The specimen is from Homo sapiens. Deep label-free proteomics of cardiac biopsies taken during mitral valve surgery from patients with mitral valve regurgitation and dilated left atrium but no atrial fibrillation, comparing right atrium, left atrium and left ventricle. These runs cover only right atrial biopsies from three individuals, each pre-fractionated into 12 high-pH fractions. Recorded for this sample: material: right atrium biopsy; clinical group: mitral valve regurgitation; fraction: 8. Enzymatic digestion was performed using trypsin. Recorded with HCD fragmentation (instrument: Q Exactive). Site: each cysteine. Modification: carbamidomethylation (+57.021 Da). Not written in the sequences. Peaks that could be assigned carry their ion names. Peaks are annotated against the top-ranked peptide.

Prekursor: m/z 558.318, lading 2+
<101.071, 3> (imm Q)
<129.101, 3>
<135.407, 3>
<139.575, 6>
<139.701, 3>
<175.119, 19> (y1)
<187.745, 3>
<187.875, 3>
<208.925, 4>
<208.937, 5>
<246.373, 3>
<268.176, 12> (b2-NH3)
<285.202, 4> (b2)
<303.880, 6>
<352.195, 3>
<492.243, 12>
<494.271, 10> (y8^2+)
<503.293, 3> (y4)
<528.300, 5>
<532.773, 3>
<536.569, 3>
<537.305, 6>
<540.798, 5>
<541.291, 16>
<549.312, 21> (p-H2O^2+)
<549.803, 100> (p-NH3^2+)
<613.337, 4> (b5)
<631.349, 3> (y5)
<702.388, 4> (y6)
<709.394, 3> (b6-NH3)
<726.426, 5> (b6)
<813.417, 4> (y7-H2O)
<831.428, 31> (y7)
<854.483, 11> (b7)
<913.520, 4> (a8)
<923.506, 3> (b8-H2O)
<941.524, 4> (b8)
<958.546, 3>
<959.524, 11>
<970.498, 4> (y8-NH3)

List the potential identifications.
KREAQLQSR 99%